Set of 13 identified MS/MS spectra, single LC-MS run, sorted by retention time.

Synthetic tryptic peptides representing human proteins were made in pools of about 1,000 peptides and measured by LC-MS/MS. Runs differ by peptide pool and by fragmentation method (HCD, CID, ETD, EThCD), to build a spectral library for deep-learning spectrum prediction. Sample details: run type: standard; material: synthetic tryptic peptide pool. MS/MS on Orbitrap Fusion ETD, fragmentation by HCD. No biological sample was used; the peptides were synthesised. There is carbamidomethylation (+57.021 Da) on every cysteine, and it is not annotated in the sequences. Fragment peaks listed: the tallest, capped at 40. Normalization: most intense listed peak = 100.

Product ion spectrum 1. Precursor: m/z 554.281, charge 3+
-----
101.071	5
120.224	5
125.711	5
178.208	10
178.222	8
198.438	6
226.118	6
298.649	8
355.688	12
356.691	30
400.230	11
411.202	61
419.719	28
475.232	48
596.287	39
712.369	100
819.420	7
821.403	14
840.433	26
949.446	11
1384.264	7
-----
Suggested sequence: SHRSQPQQPSQPQR (prob. 90%)
Calculated mass: 1659.8190 Da
Intensity explained: 80%
Bond coverage: 4 of 13
Peptide ends: one end was not made by the enzyme
Peak identities:
immonium Q	101.071
int QP	226.118
b5++	298.649
y6++	356.691
y3	400.230
b7++	411.202
b8++	475.232
b5	596.287
y6	712.369
b7	821.403
y7	840.433
b8	949.446

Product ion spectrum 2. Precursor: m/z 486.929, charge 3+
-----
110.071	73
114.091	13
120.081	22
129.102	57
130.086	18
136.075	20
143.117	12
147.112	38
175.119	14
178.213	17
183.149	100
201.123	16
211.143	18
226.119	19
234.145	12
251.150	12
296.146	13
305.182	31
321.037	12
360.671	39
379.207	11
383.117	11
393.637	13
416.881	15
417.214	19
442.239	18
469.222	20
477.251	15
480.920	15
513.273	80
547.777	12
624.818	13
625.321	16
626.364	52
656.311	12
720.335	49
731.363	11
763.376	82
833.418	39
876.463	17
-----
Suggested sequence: PIHQDELLAHTGK (prob. 99%)
Calculated mass: 1457.7627 Da
Intensity explained: 69%
Bond coverage: 8 of 12
Peptide ends: one end was not made by the enzyme
Peak identities:
immonium H	110.071
y1-H2O	129.102
y1-NH3	130.086
y1	147.112
a2	183.149
b2	211.143
int IH	251.150
b5++	296.146
y3	305.182
b6++	360.671
int IHQ	379.207
y11+++	416.881
b7++	417.214
y4	442.239
prec-H2O+++	480.920
y5	513.273
y10-NH3++	547.777
y11++	624.818
y11++ isotope	625.321
y6	626.364
b6	720.335
b7	833.418

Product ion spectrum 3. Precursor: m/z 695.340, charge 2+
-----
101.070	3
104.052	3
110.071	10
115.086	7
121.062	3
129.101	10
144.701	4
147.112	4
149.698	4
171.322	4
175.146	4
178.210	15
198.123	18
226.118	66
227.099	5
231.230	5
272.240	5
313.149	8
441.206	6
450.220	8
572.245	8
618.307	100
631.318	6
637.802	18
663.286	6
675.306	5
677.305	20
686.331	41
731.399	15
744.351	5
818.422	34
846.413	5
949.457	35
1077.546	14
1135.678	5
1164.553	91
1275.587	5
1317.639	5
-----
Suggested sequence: PQSQMSLPASSEK (prob. 99%)
Calculated mass: 1388.6606 Da
Intensity explained: 78%
Bond coverage: 8 of 12
Peptide ends: one end was not made by the enzyme
Peak identities:
immonium Q	101.070
immonium M	104.052
y1-H2O	129.101
y1	147.112
a2	198.123
b2	226.118
b3	313.149
b4	441.206
y4	450.220
b5	572.245
y6	618.307
y12-H2O++	637.802
prec-H2O++	686.331
y7	731.399
y8	818.422
y9	949.457
y11	1164.553
y12-NH3	1275.587

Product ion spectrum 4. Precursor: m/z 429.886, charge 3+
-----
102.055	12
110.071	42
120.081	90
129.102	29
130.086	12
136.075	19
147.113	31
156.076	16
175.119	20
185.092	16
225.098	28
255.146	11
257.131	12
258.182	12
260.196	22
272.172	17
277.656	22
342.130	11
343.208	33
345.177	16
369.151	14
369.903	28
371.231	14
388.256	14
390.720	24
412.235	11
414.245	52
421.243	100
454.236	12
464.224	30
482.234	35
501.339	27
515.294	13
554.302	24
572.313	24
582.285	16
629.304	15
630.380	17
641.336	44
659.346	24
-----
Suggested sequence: SHGSIFSGTAAPR (prob. 99%)
Calculated mass: 1286.6367 Da
Intensity explained: 55%
Bond coverage: 10 of 12
Peptide ends: one end was not made by the enzyme
Peak identities:
immonium H	110.071
immonium F	120.081
y1	175.119
b2	225.098
y2-NH3	255.146
y2	272.172
y6-H2O++	277.656
y3	343.208
b4	369.151
y4	414.245
a5	454.236
b5-H2O	464.224
b5	482.234
y5	515.294
y6-H2O	554.302
y6	572.313
b6	629.304
y7-H2O	641.336
y7	659.346

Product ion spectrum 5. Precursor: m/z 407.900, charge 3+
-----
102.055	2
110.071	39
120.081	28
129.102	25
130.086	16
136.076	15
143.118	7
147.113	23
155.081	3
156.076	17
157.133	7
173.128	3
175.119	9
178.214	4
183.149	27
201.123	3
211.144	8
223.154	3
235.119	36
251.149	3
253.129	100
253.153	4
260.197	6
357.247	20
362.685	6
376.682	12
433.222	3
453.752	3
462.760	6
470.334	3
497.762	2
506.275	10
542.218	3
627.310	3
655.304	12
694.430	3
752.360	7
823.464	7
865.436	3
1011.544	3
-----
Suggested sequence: PLSTESHIPLK (prob. 99%)
Calculated mass: 1220.6765 Da
Intensity explained: 49%
Bond coverage: 8 of 10
Peptide ends: one end was not made by the enzyme
Peak identities:
immonium E	102.055
immonium H	110.071
y1-H2O	129.102
y1-NH3	130.086
y1	147.113
int LS-CO	173.128
a2	183.149
int LS	201.123
b2	211.144
int HI-CO	223.154
int HI	251.149
y2	260.197
y3	357.247
b7++	376.682
b8++	433.222
y8-H2O++	453.752
y8++	462.760
y4	470.334
y9-NH3++	497.762
y9++	506.275
y6	694.430
b7	752.360
y7	823.464
b8	865.436
y9	1011.544

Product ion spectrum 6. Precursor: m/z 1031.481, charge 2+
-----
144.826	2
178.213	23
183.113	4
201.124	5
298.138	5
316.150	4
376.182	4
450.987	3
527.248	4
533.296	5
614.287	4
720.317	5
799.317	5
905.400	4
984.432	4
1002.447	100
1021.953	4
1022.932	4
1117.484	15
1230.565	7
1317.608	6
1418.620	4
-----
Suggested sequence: EVSLSQTSLDPGQSQEGDGK (prob. 90%)
Calculated mass: 2060.9498 Da
Intensity explained: 74%
Bond coverage: 9 of 19
Peptide ends: one end was not made by the enzyme
Peak identities:
a2	201.124
b3-H2O	298.138
b3	316.150
y4	376.182
y7	720.317
y9	905.400
y10-H2O	984.432
y10	1002.447
y11	1117.484
y12	1230.565
y13	1317.608
y14	1418.620

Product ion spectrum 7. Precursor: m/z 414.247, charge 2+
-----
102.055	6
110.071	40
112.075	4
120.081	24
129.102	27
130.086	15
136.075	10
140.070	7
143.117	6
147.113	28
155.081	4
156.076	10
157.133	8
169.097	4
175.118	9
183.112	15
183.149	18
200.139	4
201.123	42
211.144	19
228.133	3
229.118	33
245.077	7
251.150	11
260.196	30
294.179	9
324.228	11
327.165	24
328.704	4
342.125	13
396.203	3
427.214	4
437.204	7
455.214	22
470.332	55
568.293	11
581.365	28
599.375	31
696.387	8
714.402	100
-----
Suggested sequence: LDEPLLK (prob. 99%)
Calculated mass: 826.4800 Da
Intensity explained: 72%
Bond coverage: 6 of 6
Peptide ends: one end was not made by the enzyme
Peak identities:
immonium E	102.055
y1-H2O	129.102
y1-NH3	130.086
y1	147.113
int PL-CO	183.149
a2	201.123
int PL	211.144
b2	229.118
int DE	245.077
y2	260.196
int PLL	324.228
int DEP	342.125
a4	427.214
b4-H2O	437.204
b4	455.214
y4	470.332
b5	568.293
y5-H2O	581.365
y5	599.375
y6-H2O	696.387
y6	714.402

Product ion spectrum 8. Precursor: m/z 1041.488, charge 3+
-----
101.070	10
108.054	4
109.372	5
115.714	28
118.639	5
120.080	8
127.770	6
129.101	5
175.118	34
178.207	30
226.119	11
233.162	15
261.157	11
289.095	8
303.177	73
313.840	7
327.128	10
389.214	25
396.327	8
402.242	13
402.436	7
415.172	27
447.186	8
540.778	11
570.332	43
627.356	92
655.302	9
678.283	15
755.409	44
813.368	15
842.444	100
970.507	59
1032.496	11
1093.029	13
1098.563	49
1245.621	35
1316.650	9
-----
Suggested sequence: IFQCEPSENNLGSENSAFQQSQGPAVQR (prob. 90%)
Calculated mass: 3121.4159 Da
Intensity explained: 78%
Bond coverage: 14 of 27
Peptide ends: one end was not made by the enzyme
Peak identities:
immonium Q	101.070
immonium F	120.080
y1	175.118
int GPA	226.119
a2	233.162
b2	261.157
int QC	289.095
y2	303.177
b3	389.214
y3	402.242
y10-H2O++	540.778
y5	570.332
y6	627.356
int PSENNL	655.302
b5	678.283
y7	755.409
y8	842.444
y9	970.507
y10	1098.563
y11	1245.621
y12	1316.650

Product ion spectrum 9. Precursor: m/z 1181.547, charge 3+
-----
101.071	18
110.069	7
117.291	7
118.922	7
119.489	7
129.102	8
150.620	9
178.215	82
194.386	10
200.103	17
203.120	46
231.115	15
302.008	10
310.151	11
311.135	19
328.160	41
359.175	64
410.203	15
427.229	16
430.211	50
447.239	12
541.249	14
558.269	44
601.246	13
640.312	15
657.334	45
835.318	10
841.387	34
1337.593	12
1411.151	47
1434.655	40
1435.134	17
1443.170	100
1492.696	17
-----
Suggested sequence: MVQAQVPNQTCPNTVWKIDDLM[Oxidation]DWHQENK picked at isotope +1 (prob. 90%)
Calculated mass: 3540.6224 Da
Intensity explained: 77%
Bond coverage: 8 of 28
Peak identities:
immonium Q	101.071
immonium H	110.069
y1-H2O	129.102
int QA	200.103
a2	203.120
b2	231.115
y5++	328.160
b3	359.175
int VQAQ	427.229
b4	430.211
b5-NH3	541.249
b5	558.269
int PNQTC	601.246
b6-NH3	640.312
b6	657.334
y6	841.387
y21++	1337.593
y23-CH4SO++	1411.151
y23-NH3++	1434.655
b24-H2O++	1435.134
y23++	1443.170
y24++	1492.696

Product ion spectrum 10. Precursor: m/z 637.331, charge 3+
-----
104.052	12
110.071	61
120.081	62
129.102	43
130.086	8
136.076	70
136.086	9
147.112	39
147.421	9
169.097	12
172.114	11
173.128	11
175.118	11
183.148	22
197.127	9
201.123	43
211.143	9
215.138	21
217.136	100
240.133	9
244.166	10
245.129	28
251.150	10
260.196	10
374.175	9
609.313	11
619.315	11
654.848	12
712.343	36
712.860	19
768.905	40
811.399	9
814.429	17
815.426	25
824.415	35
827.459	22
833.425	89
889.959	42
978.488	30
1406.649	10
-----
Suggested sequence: MLELDSSGHLDGPGGAILK (prob. 90%)
Calculated mass: 1908.9615 Da
Intensity explained: 54%
Bond coverage: 7 of 18
Peptide ends: one end was not made by the enzyme
Peak identities:
immonium M	104.052
immonium H	110.071
y1-H2O	129.102
y1-NH3	130.086
y1	147.112
a2	217.136
b2	245.129
int HL	251.150
y2	260.196
b3	374.175
y14++	654.848
y16++	768.905
y17-H2O++	824.415
y9	827.459
y17++	833.425
y18++	889.959

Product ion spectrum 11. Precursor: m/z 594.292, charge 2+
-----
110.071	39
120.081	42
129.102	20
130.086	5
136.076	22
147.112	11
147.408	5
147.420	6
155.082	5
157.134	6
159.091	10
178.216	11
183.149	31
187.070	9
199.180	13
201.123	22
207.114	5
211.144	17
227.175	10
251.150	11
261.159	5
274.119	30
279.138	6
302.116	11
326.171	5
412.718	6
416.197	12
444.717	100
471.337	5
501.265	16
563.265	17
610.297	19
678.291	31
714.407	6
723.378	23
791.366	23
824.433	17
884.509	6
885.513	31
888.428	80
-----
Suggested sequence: ADLPLDFHIM[Oxidation] (prob. 99%)
Calculated mass: 1186.5692 Da
Intensity explained: 67%
Bond coverage: 7 of 9
Peptide ends: one end was not made by the enzyme
Peak identities:
immonium H	110.071
immonium F	120.081
int LP-CO	183.149
b2	187.070
int LP	211.144
int HI	251.150
y2	279.138
int DLP	326.171
y7-CH4SO++	412.718
y3	416.197
y7++	444.717
y8++	501.265
y4	563.265
int PLDFH	610.297
y5	678.291
int PLDFHI	723.378
y6	791.366
y7-CH4SO	824.433
y7	888.428

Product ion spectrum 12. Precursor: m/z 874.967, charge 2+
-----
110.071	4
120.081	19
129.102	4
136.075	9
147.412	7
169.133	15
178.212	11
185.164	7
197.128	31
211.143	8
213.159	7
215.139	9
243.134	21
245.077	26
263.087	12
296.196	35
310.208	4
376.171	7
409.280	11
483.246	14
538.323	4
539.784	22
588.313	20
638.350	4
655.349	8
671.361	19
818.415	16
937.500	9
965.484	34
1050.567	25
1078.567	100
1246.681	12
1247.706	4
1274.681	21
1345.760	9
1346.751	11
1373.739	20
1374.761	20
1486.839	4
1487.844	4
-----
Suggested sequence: RQQELYFLPVVIED (prob. 99%)
Calculated mass: 1747.9145 Da
Intensity explained: 85%
Bond coverage: 8 of 13
Peptide ends: one end was not made by the enzyme
Peak identities:
immonium F	120.081
immonium Y	136.075
int PV-CO	169.133
int VI-CO	185.164
int PV	197.128
int LP	211.143
int VI	213.159
int EL-CO	215.139
int EL	243.134
y2-H2O	245.077
y2	263.087
int PVV	296.196
int LPV	310.208
y3	376.171
int LPVV	409.280
b7++	483.246
int PVVIE	538.323
b8++	539.784
b9++	588.313
b5	655.349
y6	671.361
b6	818.415
a7	937.500
b7	965.484
a8	1050.567
b8	1078.567
a10	1246.681
b10	1274.681
b12	1486.839
b12 isotope	1487.844

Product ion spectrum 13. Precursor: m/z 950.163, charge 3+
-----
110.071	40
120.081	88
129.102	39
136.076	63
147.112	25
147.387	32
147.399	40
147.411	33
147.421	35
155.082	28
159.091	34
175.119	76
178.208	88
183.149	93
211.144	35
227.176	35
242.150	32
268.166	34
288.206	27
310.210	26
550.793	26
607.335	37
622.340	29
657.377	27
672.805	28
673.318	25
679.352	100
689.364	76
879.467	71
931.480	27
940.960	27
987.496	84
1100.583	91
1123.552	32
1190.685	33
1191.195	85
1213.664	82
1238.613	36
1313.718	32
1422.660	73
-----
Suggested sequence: GLGAGHPVPSGGILVLGQDQDSLGGGFSVR picked at isotope +1 (prob. 85%)
Calculated mass: 2846.4675 Da
Intensity explained: 49%
Bond coverage: 9 of 29
Peak identities:
immonium H	110.071
immonium F	120.081
y1	175.119
int IL	227.176
int LGA	242.150
b13++	550.793
b14++	607.335
y6	622.340
y7	679.352
b8	689.364
y9	879.467
b12	987.496
b13	1100.583
b14	1213.664
y14	1422.660